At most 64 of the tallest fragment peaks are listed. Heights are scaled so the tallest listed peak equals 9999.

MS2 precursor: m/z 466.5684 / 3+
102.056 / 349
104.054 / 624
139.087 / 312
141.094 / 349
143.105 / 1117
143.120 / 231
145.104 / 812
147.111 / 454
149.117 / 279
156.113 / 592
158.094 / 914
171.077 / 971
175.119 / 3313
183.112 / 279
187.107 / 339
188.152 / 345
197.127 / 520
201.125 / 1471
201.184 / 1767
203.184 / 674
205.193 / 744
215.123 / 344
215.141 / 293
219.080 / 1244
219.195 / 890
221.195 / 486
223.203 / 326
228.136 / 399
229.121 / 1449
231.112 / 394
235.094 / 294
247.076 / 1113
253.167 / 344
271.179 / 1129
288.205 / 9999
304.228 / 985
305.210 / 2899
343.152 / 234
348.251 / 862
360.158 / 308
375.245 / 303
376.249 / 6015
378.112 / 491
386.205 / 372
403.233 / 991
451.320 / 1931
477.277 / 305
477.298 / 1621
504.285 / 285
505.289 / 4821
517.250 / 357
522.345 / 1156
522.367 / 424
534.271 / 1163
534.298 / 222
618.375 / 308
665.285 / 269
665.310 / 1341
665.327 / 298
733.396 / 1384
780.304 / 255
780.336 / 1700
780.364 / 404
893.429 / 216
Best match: [iTRAQ8plex]-AEIDMMDIR [confident]
Calculated monoisotopic mass: 1396.6997 Da
Precursor mass error: -11.7 ppm
Share of listed intensity explained: 65%
Bonds covered: 8 of 8
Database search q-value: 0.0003
Protein match: Annexin (ANXA5, A0ABI7ZFW7)
Position in protein: 297-305
Taxon: Felis catus
What each peak is:
  288.205 y2
  376.249 b1
  505.289 b2
  175.119 y1
  305.210 intact tag
  780.336 y6
  477.298 a2
  733.396 b4
  665.310 y5
  219.080 int(DM-28)
  534.271 y4
  271.179 y2-17
  247.076 int(DM)
  403.233 y3
  158.094 y1-17
  348.251 a1
  104.054 imm(M)
  378.112 int(DMM)
  386.205 y3-17
  517.250 y4-17
  102.056 imm(E)
  360.158 int(IDM)
  618.375 b3
  893.429 y7

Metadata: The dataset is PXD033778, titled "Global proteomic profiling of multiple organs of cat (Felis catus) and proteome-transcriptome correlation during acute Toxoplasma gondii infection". The biological source of the sample is Felis catus. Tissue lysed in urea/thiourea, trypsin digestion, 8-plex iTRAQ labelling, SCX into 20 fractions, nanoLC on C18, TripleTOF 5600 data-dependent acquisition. Recorded for this sample: time: 7 days post-infection. Protease used: trypsin. The mass spectrometer was TripleTOF 5600.